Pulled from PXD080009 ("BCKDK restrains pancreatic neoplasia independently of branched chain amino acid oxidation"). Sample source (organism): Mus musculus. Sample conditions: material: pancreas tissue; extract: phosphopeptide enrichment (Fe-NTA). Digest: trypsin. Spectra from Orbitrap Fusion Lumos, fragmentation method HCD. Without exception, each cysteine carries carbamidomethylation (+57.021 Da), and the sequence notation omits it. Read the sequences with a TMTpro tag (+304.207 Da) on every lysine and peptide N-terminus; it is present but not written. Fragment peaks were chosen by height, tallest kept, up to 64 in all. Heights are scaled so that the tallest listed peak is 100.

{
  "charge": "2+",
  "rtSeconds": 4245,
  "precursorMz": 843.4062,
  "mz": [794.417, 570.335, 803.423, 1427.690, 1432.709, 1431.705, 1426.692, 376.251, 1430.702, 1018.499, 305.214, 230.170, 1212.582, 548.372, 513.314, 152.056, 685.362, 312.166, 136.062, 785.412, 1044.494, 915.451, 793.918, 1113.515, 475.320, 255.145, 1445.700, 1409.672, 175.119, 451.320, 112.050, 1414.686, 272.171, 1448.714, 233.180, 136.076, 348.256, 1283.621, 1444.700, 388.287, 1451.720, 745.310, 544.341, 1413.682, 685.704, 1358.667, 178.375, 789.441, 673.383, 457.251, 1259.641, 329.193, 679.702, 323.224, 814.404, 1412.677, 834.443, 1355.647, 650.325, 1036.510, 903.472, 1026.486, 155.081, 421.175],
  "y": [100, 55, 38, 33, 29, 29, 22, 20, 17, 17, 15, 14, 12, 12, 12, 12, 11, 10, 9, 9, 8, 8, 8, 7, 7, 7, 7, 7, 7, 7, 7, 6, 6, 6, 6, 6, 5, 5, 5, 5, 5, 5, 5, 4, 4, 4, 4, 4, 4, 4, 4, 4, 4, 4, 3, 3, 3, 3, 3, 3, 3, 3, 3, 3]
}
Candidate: AVS[Phospho]ETEDLQGPR
Match confidence: 99%
Theoretical neutral mass: 1684.7994 Da
Precursor error: -0.9 ppm
Matched intensity: 47%
Backbone bonds with an ion: 11 of 11
Precursor neutral mass: 1684.798 Da
Order not fixed by the main ion series: none
Peak annotations: GP internal (155.081) | y1+ (175.119) | y2-NH3+ (255.145) | y2+ (272.171) | cleaved tag (305.214) | y3-NH3+ (312.166) | y3+ (329.193) | a1+ (348.256) | b1+ (376.251) | y4+ (457.251) | b2+ (475.320) | b3-H3PO4+ (544.341) | y5+ (570.335) | b4-H3PO4+ (673.383) | y6+ (685.362) | p-H3PO4++ (794.417) | y7+ (814.404) | b6-H3PO4+ (903.472) | y8+ (915.451) | b7-H3PO4+ (1018.499) | y9-H2O+ (1026.486) | y9+ (1044.494) | y10-H3PO4+ (1113.515) | y11-H3PO4+ (1212.582) | b9-H3PO4+ (1259.641)